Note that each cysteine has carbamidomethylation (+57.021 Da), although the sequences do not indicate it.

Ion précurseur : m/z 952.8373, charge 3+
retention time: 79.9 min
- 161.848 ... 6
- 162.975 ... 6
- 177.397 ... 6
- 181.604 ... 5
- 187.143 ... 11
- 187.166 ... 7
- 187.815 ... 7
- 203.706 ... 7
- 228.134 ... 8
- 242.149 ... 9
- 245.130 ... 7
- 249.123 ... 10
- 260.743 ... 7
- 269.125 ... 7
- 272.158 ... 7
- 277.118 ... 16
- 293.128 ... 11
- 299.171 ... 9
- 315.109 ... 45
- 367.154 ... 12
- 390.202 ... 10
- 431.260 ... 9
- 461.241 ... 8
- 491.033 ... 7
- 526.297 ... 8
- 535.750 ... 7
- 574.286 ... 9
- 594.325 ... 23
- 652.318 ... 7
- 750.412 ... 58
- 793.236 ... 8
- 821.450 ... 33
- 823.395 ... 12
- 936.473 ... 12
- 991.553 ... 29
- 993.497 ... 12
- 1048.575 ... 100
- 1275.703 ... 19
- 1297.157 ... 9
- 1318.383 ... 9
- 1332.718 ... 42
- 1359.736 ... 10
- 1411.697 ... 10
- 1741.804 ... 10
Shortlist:
1. FELAFSQIGTSVMIGGGIGGLAGVYNGLK, probability 99%
Mods: none
Formula: C130H206N32O38S
Calculated monoisotopic mass: 2855.4892 Da
Matched intensity: 66%
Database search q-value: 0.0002
Fragment matches: 228.13 (internal-IGG); 242.15 (internal-QI); 245.13 (internal-MI); 249.12 (a2); 272.16 (internal-IGT); 277.12 (b2); 299.17 (internal-QIG); 390.20 (b3); 431.26 (y4); 461.24 (b4); 594.33 (y5); 750.41 (y7); 821.45 (y8); 823.40 (b7); 936.47 (b8); 991.55 (y10); 993.50 (b9); 1048.58 (y11); 1275.70 (y14); 1332.72 (y15); 1411.70 (b13)

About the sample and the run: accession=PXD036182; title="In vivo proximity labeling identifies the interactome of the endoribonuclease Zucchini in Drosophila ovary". In terms of species, the sample is from Drosophila melanogaster. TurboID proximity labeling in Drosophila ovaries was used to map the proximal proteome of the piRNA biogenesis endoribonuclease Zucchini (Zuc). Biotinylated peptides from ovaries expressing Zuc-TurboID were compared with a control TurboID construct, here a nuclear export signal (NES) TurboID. Ovaries lysed in SDS, acetone precipitated, urea denatured, reduced, alkylated, trypsin digested; biotinylated peptides enriched on streptavidin beads and eluted with acetonitrile/TFA; label-free LC-MS/MS on Orbitrap Eclipse. Recorded for this sample: material: ovary; extract: streptavidin-enriched biotinylated peptides. Proteins were proteolysed with trypsin. The peptide ions were fragmented by HCD; the mass spectrometer was Orbitrap Eclipse.